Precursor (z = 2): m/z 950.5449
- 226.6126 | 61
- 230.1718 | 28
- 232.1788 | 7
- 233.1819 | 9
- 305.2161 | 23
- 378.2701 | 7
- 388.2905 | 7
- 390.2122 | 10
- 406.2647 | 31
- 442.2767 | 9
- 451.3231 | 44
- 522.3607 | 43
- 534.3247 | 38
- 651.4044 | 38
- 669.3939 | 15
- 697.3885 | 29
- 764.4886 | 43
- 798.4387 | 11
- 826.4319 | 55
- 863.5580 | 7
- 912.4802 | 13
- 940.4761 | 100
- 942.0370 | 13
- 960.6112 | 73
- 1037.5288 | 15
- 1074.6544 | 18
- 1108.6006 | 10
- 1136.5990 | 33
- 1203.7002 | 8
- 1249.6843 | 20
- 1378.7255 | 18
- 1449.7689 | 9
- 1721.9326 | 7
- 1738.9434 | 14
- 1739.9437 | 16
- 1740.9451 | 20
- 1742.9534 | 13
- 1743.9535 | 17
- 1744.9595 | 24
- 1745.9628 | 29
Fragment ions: 451.3231 (y1); 522.3607 (y2); 651.4044 (y3); 764.4886 (y4); 863.5580 (y5); 960.6112 (y6); 1074.6544 (y7); 1203.7002 (y8); 406.2647 (b1); 534.3247 (b2); 697.3885 (b3); 826.4319 (b4); 940.4761 (b5); 1037.5288 (b6); 1136.5990 (b7); 1249.6843 (b8); 1378.7255 (b9); 1449.7689 (b10); 378.2701 (a1); 669.3939 (a3); 798.4387 (a4); 912.4802 (a5); 1108.6006 (a7); 942.0370 (prec-17^2); 305.2161 (intact tag)
Call: [+304.2071]-TQYENPVLEAK[+304.2071]
Confidence in the match: 99%
Modifications: a TMTpro tag on the N-terminus and a TMTpro tag on K11
Chemical formula: C73[13C]14H140N16[15N]4O26
Precursor mass error: +8.1 ppm
Share of listed intensity explained: 73%
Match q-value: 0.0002
From protein: Membrane-associated guanylate kinase, WW and PDZ domain-containing protein 1 (Magi1, Q6RHR9)
Position in protein: 385-395
Residues the ladder does not order: none

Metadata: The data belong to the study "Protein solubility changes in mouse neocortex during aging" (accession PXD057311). Organism of origin: Mus musculus. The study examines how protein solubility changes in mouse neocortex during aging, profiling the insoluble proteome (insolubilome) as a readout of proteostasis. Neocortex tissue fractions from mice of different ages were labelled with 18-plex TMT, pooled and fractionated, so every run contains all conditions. Neocortex tissue fractions run on short gels, in-gel trypsin digestion, TMT 18-plex labelling, pooling, basic pH reverse phase fractionation, nano C18 LC-MS/MS (90 min gradient) in data-dependent HCD mode on an Orbitrap. Conditions of this sample: run type: fraction series; material: neocortex; fraction: basic pH fraction 64. The digest was prepared with trypsin. For these measurements the instrument was Orbitrap Exploris 480 and fragmentation was done by HCD.